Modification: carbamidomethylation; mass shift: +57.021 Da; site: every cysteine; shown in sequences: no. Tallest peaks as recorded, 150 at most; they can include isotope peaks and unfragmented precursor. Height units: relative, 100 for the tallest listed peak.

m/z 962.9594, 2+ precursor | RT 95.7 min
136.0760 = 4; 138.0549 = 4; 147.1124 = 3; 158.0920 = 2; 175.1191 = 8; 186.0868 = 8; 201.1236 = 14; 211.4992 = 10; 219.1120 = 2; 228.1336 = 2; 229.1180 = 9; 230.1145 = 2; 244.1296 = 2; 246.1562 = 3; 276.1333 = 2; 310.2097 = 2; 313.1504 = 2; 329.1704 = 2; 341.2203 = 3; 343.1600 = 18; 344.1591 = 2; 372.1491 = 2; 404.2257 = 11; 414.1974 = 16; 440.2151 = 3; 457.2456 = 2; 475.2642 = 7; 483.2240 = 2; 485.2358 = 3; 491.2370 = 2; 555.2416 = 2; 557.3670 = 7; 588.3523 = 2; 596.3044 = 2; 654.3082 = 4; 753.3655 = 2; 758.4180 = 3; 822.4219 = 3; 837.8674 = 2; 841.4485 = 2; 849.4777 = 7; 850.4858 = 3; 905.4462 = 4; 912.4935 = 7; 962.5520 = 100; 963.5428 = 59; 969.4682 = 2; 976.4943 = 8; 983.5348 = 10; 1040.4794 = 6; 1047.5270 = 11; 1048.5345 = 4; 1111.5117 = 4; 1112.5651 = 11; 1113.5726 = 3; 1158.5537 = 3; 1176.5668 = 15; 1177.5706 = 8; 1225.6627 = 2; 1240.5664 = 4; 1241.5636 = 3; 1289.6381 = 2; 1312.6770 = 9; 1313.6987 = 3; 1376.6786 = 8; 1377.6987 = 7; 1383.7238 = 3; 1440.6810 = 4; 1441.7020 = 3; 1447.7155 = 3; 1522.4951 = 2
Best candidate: DLNAASLEAAM(+15.99)SM(+15.99)IAGTAR
Confidence: very high
Also possible: nothing close
Mods: oxidation on M11 and oxidation on M13
Share of listed intensity explained: 38%
Backbone bonds with an ion: 14 of 18
Measured neutral mass: 1923.904 Da
Annotated peaks: 175.1191: y1 | 246.1562: y2 | 404.2257: y4 | 475.2642: y5 | 588.3523: y6 | 822.4219: y8 | 1040.4794: y10 | 1111.5117: y11 | 1240.5664: y12 | 1440.6810: y14 | 905.4462: y18^2 | 229.1180: b2 | 343.1600: b3 | 414.1974: b4 | 485.2358: b5 | 158.0920: y1-NH3 | 457.2456: y5-H2O | 758.4180: y8-CH4SO | 976.4943: y10-CH4SO | 1047.5270: y11-CH4SO | 1176.5668: y12-CH4SO | 1376.6786: y14-CH4SO | 1447.7155: y15-CH4SO | 555.2416: b6-NH3 | 201.1236: a2 | 230.1145: int(AAS) | 344.1591: int(NAAS) | 1048.5345: y11-CH4SO isotope | 1177.5706: y12-CH4SO isotope | 1241.5636: y12 isotope

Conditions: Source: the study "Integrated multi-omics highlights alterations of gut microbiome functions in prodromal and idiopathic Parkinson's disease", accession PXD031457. Protease for the digest: trypsin. Instrument = Q Exactive HF.